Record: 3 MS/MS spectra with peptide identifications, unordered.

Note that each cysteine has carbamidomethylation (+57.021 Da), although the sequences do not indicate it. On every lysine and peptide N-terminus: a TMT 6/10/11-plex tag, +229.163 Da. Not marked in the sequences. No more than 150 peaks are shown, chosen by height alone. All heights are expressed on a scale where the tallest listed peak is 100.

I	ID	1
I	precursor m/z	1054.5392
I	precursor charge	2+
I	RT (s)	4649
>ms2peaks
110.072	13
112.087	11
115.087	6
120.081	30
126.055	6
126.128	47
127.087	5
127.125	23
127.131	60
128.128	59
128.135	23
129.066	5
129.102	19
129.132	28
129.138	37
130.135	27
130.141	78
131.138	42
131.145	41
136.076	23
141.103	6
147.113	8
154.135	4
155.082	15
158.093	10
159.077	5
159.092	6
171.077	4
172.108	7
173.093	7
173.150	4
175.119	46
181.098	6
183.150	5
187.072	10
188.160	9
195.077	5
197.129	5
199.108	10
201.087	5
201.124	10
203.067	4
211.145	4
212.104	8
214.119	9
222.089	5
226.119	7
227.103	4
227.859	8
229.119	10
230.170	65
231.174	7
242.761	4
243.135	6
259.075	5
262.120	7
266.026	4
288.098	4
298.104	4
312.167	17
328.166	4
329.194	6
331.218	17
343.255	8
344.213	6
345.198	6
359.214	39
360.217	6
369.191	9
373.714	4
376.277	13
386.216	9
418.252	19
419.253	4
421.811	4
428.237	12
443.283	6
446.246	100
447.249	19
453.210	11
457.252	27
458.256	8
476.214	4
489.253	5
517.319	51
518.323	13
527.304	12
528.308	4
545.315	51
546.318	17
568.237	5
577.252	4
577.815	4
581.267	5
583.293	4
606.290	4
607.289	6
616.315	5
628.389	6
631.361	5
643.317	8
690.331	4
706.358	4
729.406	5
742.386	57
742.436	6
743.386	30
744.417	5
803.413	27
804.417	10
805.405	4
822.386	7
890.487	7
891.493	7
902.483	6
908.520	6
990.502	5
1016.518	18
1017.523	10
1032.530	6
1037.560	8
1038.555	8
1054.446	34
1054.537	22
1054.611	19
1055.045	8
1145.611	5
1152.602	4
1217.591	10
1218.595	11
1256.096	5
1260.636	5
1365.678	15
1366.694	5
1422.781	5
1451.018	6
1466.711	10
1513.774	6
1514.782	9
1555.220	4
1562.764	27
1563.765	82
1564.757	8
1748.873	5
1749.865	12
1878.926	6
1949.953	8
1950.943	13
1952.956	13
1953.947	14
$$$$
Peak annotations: y1 = 175.119, y3 = 329.194, y4 = 386.216, y5 = 457.252, y7 = 643.317, y8 = 742.386, y12 = 1217.591, y15 = 1562.764, y17 = 1748.873, b1 = 359.214, b2 = 446.246, b3 = 545.315, b6 = 890.487, b7 = 1037.560, y1-17 = 158.093, y3-17 = 312.167, y4-17 = 369.191, b2-18 = 428.237, b3-18 = 527.304, a1 = 331.218, a2 = 418.252, a3 = 517.319, internal-GP-28 = 127.087, internal-AG = 129.066, internal-GP = 155.082, internal-GE-28 = 159.077, internal-EA-28 = 173.093, internal-PT-18 = 181.098, internal-GE = 187.072, internal-VP = 197.129, internal-PT = 199.108, internal-EA = 201.087, internal-GPG = 212.104, internal-NV = 214.119, internal-AGP = 226.119, internal-FN = 262.120, internal-FNVD = 476.214, internal-PTFFN = 607.289, internal-PTFFNV = 706.358, Imm-R-17 = 112.087, Imm-F = 120.081, whole tag = 230.170, reporter = 126.128, reporter = 127.125, reporter = 127.131, reporter = 128.128, reporter = 128.135, reporter = 129.132, reporter = 129.138, reporter = 130.135, reporter = 130.141, reporter = 131.138, reporter = 131.145, whole tag+i = 231.174, b1+i = 360.217, a2+i = 419.253, b2+i = 447.249, y5+i = 458.256, a3+i = 518.323, b3-18+i = 528.308, b3+i = 546.318, y8+i = 743.386, b6+i = 891.493, b7+i = 1038.555, y12+i = 1218.595, y15+i = 1563.765, y15+2i = 1564.757, y17+i = 1749.865
Leading candidate: ESVPTFFNVDVGEAGPGR at M+1 (0.99)

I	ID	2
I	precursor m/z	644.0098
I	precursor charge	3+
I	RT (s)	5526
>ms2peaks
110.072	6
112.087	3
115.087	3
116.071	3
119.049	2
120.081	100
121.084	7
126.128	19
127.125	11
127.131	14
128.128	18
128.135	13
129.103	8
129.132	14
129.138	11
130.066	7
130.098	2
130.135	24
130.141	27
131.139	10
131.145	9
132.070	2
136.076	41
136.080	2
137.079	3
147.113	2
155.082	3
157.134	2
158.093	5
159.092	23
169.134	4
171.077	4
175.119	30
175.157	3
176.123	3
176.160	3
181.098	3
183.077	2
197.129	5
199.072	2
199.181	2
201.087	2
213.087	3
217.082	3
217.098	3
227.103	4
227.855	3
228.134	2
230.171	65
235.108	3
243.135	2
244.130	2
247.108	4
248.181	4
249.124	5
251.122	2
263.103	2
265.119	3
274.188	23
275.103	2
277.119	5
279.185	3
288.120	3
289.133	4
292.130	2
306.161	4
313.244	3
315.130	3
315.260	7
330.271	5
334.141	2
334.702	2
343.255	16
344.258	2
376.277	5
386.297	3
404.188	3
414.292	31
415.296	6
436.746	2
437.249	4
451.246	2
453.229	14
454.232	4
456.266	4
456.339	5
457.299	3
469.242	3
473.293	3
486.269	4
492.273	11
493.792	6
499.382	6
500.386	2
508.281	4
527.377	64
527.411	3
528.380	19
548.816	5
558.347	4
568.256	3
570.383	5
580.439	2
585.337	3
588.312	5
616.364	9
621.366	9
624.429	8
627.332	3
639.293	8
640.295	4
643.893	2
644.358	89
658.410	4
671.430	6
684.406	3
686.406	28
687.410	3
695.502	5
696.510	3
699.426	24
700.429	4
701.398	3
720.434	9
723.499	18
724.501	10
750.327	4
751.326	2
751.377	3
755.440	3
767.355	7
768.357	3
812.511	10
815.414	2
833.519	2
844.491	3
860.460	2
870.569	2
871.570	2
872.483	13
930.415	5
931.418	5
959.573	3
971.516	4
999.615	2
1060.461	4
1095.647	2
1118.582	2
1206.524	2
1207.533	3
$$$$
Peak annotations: y1 = 175.119, y2 = 306.161, y3 = 453.229, y4 = 568.256, y5 = 639.293, y6 = 767.355, y7 = 930.415, y9 = 1206.524, b1 = 343.255, b2 = 414.292, b3 = 527.377, b4 = 624.429, b5 = 723.499, b6 = 870.569, b7 = 999.615, y1-17 = 158.093, y2-17 = 289.133, y6-17 = 750.327, a1 = 315.260, a2 = 386.297, a3 = 499.382, a5 = 695.502, internal-PV-28 = 169.134, internal-PV = 197.129, internal-DF-28 = 235.108, internal-FE-28 = 249.124, internal-DF = 263.103, internal-FE = 277.119, internal-YQ = 292.130, internal-QAD = 315.130, internal-ADF = 334.141, Imm-R-17 = 112.087, Imm-F = 120.081, Imm-Y = 136.076, whole tag = 230.171, reporter = 126.128, reporter = 127.125, reporter = 127.131, reporter = 128.128, reporter = 128.135, reporter = 129.132, reporter = 129.138, reporter = 130.135, reporter = 130.141, reporter = 131.139, reporter = 131.145, Imm-F+i = 121.084, Imm-Y+i = 137.079, y1+i = 176.123, b1+i = 344.258, b2+i = 415.296, y3+i = 454.232, a3+i = 500.386, b3+i = 528.380, y5+i = 640.295, a5+i = 696.510, b5+i = 724.501, y6-17+i = 751.326, y6+i = 768.357, b6+i = 871.570, y7+i = 931.418, y9+i = 1207.533
Leading candidate: IALPVFEYQADFMR at M+1 (0.99)

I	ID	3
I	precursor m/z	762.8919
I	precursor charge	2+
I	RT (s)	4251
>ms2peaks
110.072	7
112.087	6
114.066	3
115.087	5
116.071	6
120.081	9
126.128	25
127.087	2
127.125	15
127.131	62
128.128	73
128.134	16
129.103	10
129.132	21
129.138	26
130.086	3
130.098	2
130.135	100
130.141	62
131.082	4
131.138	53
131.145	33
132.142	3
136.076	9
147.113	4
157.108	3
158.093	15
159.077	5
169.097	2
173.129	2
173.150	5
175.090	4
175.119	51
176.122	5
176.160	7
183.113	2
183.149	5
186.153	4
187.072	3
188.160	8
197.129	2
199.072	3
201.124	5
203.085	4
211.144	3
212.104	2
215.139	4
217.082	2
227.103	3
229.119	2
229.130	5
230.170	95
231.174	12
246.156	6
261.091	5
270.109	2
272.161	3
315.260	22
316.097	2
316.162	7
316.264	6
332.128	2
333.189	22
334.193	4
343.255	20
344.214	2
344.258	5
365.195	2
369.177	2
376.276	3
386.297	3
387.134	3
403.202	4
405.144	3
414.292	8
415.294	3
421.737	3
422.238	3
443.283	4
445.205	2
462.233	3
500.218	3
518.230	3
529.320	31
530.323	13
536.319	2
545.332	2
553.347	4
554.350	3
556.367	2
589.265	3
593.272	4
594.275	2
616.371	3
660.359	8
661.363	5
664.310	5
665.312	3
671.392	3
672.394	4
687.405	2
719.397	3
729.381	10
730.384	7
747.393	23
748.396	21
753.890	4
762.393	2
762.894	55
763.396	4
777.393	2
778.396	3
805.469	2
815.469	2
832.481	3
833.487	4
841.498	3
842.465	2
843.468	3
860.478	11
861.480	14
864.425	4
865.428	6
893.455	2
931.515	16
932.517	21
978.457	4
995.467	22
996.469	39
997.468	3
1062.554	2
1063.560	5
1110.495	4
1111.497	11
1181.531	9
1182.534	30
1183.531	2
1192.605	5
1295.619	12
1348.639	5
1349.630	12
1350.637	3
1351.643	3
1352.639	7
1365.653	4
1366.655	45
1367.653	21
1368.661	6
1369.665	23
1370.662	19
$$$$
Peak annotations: y1 = 175.119, y2 = 246.156, y3 = 333.189, y4 = 462.233, y5 = 593.272, y6 = 664.310, y7 = 777.393, y8 = 864.425, y9 = 995.467, y10 = 1110.495, y11 = 1181.531, b1 = 343.255, b2 = 414.292, b3 = 529.320, b4 = 660.359, b5 = 747.393, b6 = 860.478, b7 = 931.515, b8 = 1062.554, y1-18 = 157.108, y1-17 = 158.093, y2-17 = 229.130, y3-17 = 316.162, y4-17 = 445.205, b5-18 = 729.381, b6-18 = 842.465, a1 = 315.260, a2 = 386.297, a5 = 719.397, a6 = 832.481, precursor^2 = 762.393, internal-SLA = 272.161, internal-AME = 332.128, internal-MSLA = 403.202, internal-ADMS = 405.144, Imm-R-17 = 112.087, whole tag = 230.170, reporter = 126.128, reporter = 127.125, reporter = 127.131, reporter = 128.128, reporter = 128.134, reporter = 129.132, reporter = 129.138, reporter = 130.135, reporter = 130.141, reporter = 131.138, reporter = 131.145, reporter+i = 132.142, y1+i = 176.122, whole tag+i = 231.174, a1+i = 316.264, y3+i = 334.193, b1+i = 344.258, b2+i = 415.294, b3+i = 530.323, y5+i = 594.275, b4+i = 661.363, y6+i = 665.312, b5-18+i = 730.384, b5+i = 748.396, precursor^2+i = 762.894, precursor^2+2i = 763.396, y7+i = 778.396, a6+i = 833.487, b6-18+i = 843.468, b6+i = 861.480, y8+i = 865.428, b7+i = 932.517, y9+i = 996.469, y9+2i = 997.468, b8+i = 1063.560, y10+i = 1111.497, y11+i = 1182.534, y11+2i = 1183.531
Leading candidate: IADMSLAMESAR at M+1 (0.99)

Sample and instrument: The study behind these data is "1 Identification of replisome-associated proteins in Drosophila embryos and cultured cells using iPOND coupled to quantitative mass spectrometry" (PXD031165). In terms of species, the sample is from Drosophila melanogaster. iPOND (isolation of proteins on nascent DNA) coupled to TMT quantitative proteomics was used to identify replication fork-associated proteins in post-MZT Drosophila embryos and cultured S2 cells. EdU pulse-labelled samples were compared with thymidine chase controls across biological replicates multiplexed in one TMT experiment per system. Recorded for this sample: extract: iPOND streptavidin pull-down of EdU-labelled nascent chromatin; multiplexed conditions: EdU pulse and thymidine chase replicates. Digestion protease: trypsin. MS2 fragmentation method: HCD.